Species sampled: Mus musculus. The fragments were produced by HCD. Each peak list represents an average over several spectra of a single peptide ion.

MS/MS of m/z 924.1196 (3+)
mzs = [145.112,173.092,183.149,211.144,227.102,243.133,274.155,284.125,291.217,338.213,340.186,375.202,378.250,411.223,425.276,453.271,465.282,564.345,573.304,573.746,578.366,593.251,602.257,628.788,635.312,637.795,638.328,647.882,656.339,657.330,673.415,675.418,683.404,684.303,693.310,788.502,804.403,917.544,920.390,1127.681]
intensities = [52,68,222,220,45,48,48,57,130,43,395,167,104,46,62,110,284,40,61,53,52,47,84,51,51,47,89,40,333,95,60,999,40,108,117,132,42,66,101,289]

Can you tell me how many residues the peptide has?
Its length is 23 residues.

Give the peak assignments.
291.217 → y1
378.250 → y2
465.282 → y3
578.366 → y4
675.418 → y5
338.213 → y5^2
788.502 → y6
917.544 → y7
1127.681 → y9
564.345 → y9^2
274.155 → b1
375.202 → b2
573.304 → b4
656.339 → b5-H3PO4
920.390 → b7-H3PO4
173.092 → int. TA
183.149 → int. PL-CO
211.144 → int. PL
227.102 → int. PE
243.133 → int. LE
284.125 → int. PEG
340.186 → int. PLE
411.223 → int. APLE
453.271 → int. PLEI
145.112 → tag ion

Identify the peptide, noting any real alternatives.
(+144.10)-ETPTT(+79.97)PS(+79.97)PEGVTAAPLEIPISSK(+144.10) - 0.95

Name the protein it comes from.
Nascent polypeptide-associated complex subunit alpha, muscle-specific form (Naca, P70670), residues 1394 to 1416.

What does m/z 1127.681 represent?
For m/z 1127.681, the assignment is y9: the last 9 residues (PLEIPISSK), charge 1+.

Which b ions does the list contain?
b1, b2 and b4.